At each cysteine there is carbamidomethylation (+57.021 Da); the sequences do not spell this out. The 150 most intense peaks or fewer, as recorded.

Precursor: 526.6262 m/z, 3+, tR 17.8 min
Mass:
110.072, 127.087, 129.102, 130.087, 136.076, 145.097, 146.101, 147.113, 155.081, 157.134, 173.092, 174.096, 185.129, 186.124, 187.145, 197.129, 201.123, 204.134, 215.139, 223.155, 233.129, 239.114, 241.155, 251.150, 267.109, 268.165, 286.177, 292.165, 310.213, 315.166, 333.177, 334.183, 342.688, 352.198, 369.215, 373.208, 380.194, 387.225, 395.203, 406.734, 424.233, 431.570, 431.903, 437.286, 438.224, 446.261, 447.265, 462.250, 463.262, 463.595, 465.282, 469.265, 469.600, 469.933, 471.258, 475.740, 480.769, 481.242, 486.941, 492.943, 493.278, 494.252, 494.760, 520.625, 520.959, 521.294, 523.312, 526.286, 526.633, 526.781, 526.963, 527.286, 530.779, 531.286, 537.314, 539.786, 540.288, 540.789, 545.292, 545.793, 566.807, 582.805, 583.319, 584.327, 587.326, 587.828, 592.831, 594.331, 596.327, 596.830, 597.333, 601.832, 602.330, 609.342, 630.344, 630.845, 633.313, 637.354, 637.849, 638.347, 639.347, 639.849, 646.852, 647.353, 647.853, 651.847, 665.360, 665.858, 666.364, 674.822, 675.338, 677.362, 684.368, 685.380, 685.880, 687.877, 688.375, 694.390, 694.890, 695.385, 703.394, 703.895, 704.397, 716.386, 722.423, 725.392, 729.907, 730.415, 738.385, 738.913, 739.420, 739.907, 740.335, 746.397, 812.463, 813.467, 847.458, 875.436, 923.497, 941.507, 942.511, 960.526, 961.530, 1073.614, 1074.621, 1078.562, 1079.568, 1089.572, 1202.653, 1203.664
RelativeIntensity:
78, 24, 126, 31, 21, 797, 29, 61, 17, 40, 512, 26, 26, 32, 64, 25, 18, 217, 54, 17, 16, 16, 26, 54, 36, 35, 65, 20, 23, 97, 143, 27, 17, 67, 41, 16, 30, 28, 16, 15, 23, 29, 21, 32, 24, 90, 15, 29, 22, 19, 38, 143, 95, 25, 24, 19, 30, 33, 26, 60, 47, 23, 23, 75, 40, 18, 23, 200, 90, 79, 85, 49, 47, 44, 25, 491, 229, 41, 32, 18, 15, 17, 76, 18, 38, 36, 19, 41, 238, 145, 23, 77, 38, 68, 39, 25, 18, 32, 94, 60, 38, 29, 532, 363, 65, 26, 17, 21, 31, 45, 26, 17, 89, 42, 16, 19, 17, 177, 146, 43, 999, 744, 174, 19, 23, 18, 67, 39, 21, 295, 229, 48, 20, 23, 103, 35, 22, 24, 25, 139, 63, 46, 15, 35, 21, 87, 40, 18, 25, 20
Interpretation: TALTLHEKTHIEGK
Probability correct: 99%
Modifications: none
Formula: C69H116N20O22
Calculated monoisotopic mass: 1576.8573 Da
Error: -0.3 ppm
Bonds covered: 13 of 13
Peaks accounted for: Imm-H = 110.072, y1-H2O = 129.102, y1-NH3 = 130.087, a2 = 145.097, a2+i = 146.101, y1 = 147.113, b2-H2O = 155.081, internal AL-CO = 157.134, b2 = 173.092, b2+i = 174.096, internal AL = 185.129, y2-H2O = 186.124, internal LT-CO = 187.145, internal LT-H2O = 197.129, y2 = 204.134, internal LT = 215.139, internal LH-CO = 223.155, internal TH = 239.114, internal LH = 251.150, internal HE = 267.109, b3-H2O = 268.165, b3 = 286.177, y5^2 = 292.165, y3-H2O = 315.166, y3 = 333.177, y3+i = 334.183, y6^2 = 342.688, internal TLH = 352.198, b4-H2O = 369.215, internal LHE = 380.194, b4 = 387.225, internal HEK = 395.203, y7^2 = 406.734, y11^3 = 431.570, y11^3+i = 431.903, y4 = 446.261, y4+i = 447.265, y8-H2O^2 = 462.250, internal LTLH = 465.282, y12^3 = 469.265, y12^3+i = 469.600, y12^3+2i = 469.933, y8^2 = 471.258, internal TLHE = 481.242, y13^3 = 492.943, y13^3+i = 493.278, precursor-H2O^3 = 520.625, precursor-H2O^3+i = 520.959, precursor-H2O^3+2i = 521.294, y9-H2O^2 = 530.779, y9^2 = 539.786, y9^2+i = 540.288, y9^2+2i = 540.789, b10^2 = 566.807, y5 = 583.319, y5+i = 584.327, y10-H2O^2 = 587.326, y10-H2O^2+i = 587.828, y10^2 = 596.327, y10^2+i = 596.830, y10^2+2i = 597.333, y11-H2O^2 = 637.849, y11-H2O^2+i = 638.347, y11^2 = 646.852, y11^2+i = 647.353, y11^2+2i = 647.853, y6-H2O = 666.364, y6 = 684.368, b12^2 = 687.877, b12^2+i = 688.375, y12-H2O^2 = 694.390, y12-H2O^2+i = 694.890, y12^2 = 703.394, y12^2+i = 703.895, y12^2+2i = 704.397, b13^2 = 716.386, y13-H2O^2 = 729.907, y13-H2O^2+i = 730.415, y13^2 = 738.913, y13^2+i = 739.420, y7 = 812.463, y7+i = 813.467, y8-H2O = 923.497, y8 = 941.507, y8+i = 942.511, y9 = 1078.562, y9+i = 1079.568

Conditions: Conditions of this sample: run type: standard. Acquired with HCD fragmentation. These are synthetic peptides, not a digest.